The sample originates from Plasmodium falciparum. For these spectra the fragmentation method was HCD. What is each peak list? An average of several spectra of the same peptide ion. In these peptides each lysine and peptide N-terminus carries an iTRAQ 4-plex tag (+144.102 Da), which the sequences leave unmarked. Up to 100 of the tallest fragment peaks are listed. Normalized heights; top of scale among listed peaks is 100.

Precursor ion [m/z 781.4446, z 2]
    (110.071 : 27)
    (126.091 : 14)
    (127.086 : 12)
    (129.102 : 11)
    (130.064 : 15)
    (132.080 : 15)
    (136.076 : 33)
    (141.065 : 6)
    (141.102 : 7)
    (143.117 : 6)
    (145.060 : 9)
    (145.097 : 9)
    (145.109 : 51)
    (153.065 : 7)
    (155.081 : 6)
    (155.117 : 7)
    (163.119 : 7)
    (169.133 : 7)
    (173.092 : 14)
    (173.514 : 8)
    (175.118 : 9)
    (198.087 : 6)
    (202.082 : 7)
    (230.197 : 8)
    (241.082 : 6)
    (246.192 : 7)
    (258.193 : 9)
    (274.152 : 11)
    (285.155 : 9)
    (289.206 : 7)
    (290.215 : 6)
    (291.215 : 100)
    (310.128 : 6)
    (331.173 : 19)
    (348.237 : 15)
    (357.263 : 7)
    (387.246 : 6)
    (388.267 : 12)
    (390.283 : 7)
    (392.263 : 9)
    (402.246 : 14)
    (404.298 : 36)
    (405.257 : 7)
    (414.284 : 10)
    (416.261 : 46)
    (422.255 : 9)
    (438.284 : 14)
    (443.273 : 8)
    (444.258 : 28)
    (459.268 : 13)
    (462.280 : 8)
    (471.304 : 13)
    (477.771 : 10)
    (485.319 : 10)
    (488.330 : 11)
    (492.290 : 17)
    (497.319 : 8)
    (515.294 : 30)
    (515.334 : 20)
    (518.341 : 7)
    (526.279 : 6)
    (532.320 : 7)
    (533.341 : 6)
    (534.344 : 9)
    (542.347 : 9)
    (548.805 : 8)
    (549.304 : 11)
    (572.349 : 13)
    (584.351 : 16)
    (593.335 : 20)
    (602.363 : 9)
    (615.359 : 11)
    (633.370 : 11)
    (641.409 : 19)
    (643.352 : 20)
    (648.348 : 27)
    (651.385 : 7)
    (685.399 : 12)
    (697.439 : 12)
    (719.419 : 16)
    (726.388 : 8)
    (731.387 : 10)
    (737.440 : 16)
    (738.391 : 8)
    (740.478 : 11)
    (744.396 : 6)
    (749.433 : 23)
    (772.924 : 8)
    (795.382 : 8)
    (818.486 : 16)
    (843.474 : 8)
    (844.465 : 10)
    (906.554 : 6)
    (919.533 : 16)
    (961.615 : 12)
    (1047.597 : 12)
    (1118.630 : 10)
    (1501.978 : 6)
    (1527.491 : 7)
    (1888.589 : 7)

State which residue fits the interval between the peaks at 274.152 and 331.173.
Observed difference: 57.021. Matching residue: glycine (G). Residue mass: 57.021.

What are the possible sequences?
{"EGIAQTVFLGLNR": "very high"}

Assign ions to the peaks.
cleaved tag at 145.109, y1 at 175.118, b1 at 274.152, int. GLN at 285.155, b2 at 331.173, y3 at 402.246, a3 at 416.261, b3 at 444.258, y4 at 459.268, b4 at 515.294, y5 at 572.349, a5 at 615.359, b5 at 643.352, y6 at 719.419, b6-18 at 726.388, b6 at 744.396, p-17^2 at 772.924, y7 at 818.486, b7 at 843.474, y8 at 919.533, y9 at 1047.597, y10 at 1118.630

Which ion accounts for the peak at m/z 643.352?
That peak, m/z 643.352, is b5: the first 5 residues (EGIAQ), charge 1+.

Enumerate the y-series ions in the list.
y1, y3, y4, y5, y6, y7, y8, y9 and y10.

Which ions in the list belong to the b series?
b1, b2, b3, b4, b5, b6 and b7.